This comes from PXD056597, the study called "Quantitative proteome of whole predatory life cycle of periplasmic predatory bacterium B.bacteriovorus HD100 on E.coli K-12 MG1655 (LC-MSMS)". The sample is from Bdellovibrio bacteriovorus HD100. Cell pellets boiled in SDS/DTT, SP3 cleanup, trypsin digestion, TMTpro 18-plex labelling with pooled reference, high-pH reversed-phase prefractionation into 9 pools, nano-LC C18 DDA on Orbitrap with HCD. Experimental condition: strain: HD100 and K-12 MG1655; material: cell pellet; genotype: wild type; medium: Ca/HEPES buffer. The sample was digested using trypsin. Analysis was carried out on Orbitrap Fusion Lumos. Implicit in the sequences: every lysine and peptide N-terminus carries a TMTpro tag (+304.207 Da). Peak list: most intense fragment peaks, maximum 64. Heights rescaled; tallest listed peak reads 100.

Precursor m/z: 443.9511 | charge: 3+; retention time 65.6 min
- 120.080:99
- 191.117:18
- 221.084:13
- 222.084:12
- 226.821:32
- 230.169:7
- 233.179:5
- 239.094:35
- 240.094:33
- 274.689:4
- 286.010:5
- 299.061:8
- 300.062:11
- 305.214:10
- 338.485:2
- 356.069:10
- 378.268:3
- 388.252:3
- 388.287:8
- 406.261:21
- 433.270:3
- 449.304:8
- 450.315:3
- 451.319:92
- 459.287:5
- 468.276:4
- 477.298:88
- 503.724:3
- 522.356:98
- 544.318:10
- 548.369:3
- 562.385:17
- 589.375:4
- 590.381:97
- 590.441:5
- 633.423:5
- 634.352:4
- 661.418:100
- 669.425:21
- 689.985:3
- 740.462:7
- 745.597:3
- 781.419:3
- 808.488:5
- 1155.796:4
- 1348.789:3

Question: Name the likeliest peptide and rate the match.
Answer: TALAFAK
P(correct): 99%

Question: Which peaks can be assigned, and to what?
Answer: b4 (661.418), F immonium (120.080), y2 (522.356), b3 (590.381), y1 (451.319), b2 (477.298), b1 (406.261), y3 (669.425), a3 (562.385), tag ion (305.214), a2 (449.304), y4 (740.462), b2-18 (459.287), a4 (633.423), b5 (808.488), a1 (378.268)

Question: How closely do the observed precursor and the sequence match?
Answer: The calculated m/z equals 443.9510; accordingly, the error equals +0.1 ppm.